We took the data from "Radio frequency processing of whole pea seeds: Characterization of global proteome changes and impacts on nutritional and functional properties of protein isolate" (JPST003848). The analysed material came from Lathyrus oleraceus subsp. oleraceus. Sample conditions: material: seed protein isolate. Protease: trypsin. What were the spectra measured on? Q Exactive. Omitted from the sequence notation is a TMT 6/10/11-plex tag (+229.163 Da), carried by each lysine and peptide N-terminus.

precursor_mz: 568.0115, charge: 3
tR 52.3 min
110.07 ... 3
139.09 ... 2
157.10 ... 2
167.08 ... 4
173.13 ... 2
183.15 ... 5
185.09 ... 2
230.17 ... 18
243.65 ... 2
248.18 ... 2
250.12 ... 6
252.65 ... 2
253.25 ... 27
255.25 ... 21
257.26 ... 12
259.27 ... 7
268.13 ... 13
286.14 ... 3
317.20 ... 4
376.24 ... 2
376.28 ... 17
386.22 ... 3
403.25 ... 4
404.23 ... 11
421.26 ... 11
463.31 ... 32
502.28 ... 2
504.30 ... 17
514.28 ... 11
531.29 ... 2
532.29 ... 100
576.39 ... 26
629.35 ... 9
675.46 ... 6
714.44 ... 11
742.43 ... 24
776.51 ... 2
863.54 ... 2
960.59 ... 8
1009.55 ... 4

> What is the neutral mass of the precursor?
In daltons, 1701.013, from (m/z − 1.00728) × 3.

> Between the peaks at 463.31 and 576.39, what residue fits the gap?
Observed difference: 113.08. Matching residue: leucine or isoleucine (L/I). Residue mass: 113.08.

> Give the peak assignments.
157.10 internal PS-CO; 167.08 internal PS-H2O; 185.09 internal PS; 230.17 intact tag; 268.13 internal PST-H2O; 286.14 internal PST; 317.20 b(1)+; 376.24 a(2)+; 376.28 y(1)+; 386.22 b(2)-H2O+; 404.23 b(2)+; 463.31 y(2)+; 504.30 a(3)+; 514.28 b(3)-H2O+; 532.29 b(3)+; 576.39 y(3)+; 629.35 b(4)+; 675.46 y(4)+; 714.44 a(5)+; 742.43 b(5)+; 776.51 y(5)+; 863.54 y(6)+; 960.59 y(7)+; 1009.55 b(8)-H2O+

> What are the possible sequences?
SSQPLPSTVLSK, probability 0.99